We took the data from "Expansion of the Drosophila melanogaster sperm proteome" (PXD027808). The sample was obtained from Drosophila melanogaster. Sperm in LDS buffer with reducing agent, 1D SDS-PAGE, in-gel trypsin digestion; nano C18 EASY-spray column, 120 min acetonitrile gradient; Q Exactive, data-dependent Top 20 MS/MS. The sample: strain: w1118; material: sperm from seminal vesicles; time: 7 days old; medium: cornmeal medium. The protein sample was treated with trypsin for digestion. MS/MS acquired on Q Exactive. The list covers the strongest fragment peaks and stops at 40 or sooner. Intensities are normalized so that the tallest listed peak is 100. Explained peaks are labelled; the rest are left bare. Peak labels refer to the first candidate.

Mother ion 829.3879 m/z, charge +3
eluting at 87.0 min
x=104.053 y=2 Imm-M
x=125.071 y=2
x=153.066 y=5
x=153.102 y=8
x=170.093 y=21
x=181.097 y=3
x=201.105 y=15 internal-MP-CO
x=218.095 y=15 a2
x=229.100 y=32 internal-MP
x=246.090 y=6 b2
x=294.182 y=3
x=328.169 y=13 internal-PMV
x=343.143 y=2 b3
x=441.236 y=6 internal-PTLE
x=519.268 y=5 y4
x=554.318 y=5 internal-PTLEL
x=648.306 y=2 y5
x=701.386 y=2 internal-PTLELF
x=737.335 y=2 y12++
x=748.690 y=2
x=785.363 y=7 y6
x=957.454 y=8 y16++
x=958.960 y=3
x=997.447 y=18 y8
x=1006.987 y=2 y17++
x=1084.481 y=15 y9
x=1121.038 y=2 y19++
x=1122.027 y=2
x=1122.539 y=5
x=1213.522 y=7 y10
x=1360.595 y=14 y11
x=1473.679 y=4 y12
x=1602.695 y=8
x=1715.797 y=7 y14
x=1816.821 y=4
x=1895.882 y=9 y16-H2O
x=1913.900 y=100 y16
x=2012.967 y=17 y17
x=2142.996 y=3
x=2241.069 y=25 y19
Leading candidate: NMPMVPTLELFESPDHEGWTR
Posterior probability: 0.99
Chemical formula: C110H164N28O34S2 | Theoretical neutral mass: 2485.1406 Da | Intensity explained: 84% | Backbone bonds with an ion: 13 of 20 | From protein: Cytosol aminopeptidase (S-Lap7, Q500X4) | Position in protein: 175-195 | Neutral mass: 2485.142 Da